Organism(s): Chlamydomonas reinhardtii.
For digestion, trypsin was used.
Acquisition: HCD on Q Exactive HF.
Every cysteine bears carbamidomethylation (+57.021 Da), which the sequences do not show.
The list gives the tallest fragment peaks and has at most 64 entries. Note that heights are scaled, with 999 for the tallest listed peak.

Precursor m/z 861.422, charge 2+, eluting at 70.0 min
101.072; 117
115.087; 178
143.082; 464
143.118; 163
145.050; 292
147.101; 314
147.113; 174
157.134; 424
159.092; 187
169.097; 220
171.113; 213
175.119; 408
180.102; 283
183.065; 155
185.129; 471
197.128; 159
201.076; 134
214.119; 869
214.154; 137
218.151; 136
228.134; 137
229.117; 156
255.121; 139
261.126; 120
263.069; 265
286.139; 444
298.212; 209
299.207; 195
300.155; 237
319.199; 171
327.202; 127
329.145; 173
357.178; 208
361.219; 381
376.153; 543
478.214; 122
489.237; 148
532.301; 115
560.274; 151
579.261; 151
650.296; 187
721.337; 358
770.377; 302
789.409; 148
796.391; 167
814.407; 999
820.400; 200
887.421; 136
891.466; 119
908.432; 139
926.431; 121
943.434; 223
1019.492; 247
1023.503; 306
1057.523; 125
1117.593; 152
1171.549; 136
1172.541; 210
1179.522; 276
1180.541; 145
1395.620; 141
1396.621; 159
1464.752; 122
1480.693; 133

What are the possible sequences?
AAALDEQYAEQAAATAK 0.99

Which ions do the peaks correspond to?
101.072 → imm(Q)
115.087 → a2
143.082 → b2
147.113 → y1
214.119 → b3
218.151 → y2
299.207 → a4
300.155 → ALD internal
319.199 → y3
327.202 → b4
329.145 → AEQ internal
532.301 → y6
789.409 → y8
1023.503 → y10
1172.541 → b11-H2O
1395.620 → y13
1396.621 → y13 M+1
Likely co-fragmented peptide: AVDAWCAQVAATSDEK/2 at m/z 861.39, with b2 171.113, b3 286.139, b4 357.178, y4 478.214, y5 579.261, y6 650.296, y7 721.337, y8 820.400, y11 1179.522